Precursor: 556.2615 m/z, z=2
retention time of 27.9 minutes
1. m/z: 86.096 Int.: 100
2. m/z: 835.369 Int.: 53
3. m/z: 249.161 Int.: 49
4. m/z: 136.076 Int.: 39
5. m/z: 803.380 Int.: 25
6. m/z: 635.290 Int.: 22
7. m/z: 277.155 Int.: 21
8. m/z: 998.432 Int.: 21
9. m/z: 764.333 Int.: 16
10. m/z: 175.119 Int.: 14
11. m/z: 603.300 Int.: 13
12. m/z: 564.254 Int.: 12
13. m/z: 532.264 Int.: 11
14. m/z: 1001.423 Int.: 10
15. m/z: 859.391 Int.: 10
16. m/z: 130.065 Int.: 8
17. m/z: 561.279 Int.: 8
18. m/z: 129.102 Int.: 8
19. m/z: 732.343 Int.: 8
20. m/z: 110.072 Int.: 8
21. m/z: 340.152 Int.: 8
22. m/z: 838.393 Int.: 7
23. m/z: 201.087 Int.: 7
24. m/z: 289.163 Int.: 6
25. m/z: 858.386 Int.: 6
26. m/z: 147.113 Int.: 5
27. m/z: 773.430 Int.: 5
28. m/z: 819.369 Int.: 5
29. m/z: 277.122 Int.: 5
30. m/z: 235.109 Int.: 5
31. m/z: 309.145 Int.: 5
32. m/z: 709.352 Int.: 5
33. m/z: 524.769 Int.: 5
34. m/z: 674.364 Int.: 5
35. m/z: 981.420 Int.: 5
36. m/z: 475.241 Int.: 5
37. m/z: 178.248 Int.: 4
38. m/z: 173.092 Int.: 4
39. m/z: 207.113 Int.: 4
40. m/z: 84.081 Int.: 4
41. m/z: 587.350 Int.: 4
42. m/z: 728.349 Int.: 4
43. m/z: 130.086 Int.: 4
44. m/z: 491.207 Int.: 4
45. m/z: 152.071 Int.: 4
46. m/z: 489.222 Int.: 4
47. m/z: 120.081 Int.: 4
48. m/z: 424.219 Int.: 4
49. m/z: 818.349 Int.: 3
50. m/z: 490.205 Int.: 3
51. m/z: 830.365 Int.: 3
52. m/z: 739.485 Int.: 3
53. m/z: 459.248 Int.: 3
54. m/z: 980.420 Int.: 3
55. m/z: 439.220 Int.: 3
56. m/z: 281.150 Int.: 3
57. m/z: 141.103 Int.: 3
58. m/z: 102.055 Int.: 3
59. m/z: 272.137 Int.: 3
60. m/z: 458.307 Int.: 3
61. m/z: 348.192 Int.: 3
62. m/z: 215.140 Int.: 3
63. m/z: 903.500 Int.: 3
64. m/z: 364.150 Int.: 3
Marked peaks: 175.119 = y1, 289.163 = y2, 564.254 = y4, 635.290 = y5, 764.333 = y6, 835.369 = y7, 998.432 = y8, 277.155 = b2, 348.192 = b3, 272.137 = y2-NH3, 489.222 = y3-H2O, 490.205 = y3-NH3, 818.349 = y7-NH3, 980.420 = y8-H2O, 491.207 = y8-NH3^2, 249.161 = a2, 173.092 = int. AE-CO, 201.087 = int. AE, 207.113 = int. YA-CO, 235.109 = int. YA, 364.150 = int. YAE, 86.096 = Imm-L/I, 102.055 = Imm-E, 136.076 = Imm-Y
ID: LYAEAGW(diox)NR
Estimated probability: 40%
Next best: IYAEAGW(diox)NR (prob. 40%)
The sequence fits with Ile and with Leu.
Measured neutral mass: 1110.508 Da

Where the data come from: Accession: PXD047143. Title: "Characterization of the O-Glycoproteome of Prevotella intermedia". Sample organism: Prevotella intermedia ATCC 25611 = DSM 20706. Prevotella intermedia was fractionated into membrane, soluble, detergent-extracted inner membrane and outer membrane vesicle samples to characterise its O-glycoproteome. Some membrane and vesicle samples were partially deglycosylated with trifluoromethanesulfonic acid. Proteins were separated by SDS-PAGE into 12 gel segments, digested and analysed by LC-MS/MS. Experimental condition: strain: ATCC 25611. Proteolytic enzyme: trypsin. Data were collected on Orbitrap Fusion Lumos.